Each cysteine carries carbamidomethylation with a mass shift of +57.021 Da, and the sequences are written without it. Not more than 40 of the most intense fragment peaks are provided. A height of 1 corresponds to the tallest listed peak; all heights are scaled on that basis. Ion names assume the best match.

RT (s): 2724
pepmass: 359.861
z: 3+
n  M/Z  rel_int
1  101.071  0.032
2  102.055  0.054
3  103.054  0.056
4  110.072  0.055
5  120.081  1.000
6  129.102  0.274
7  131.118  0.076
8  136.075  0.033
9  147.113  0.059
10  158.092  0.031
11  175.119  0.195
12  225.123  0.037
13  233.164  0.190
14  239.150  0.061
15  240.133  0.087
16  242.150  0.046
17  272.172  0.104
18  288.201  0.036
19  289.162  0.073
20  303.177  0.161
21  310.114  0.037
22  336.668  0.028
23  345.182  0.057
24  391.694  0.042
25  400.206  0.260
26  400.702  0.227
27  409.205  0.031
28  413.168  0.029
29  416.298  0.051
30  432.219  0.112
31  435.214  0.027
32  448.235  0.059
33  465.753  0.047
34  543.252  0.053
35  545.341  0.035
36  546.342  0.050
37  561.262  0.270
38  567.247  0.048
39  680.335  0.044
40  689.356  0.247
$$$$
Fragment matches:
- 175.119: y1
- 303.177: y2
- 432.219: y3
- 561.262: y4
- 689.356: y5
- 345.182: y5++
- 465.753: y7++
- 158.092: y1-NH3
- 543.252: y4-H2O
- 336.668: y5-NH3++
- 400.206: y6-H2O++
- 400.702: y6-NH3++
- 233.164: a2
- 242.150: internal LQ
- 101.071: immonium Q
- 102.055: immonium E
- 120.081: immonium F
Leading candidate: FLQKEEQR, 0.99
Modifications: none
Molecular formula: C47H76N14O15
Explained intensity: 68%
Protein: STE20-like serine/threonine-protein kinase (SLK, Q9H2G2)
Location: 836-843
Taxon: Homo sapiens
Measured neutral mass: 1076.561 Da

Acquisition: The sample was taken from Homo sapiens. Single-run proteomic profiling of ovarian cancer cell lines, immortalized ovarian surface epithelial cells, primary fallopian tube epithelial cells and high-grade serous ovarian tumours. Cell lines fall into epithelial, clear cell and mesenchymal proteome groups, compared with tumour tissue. Recorded for this sample: material: cell line; strain: PEO1. Protein cleavage by trypsin. Precursors were fragmented using HCD.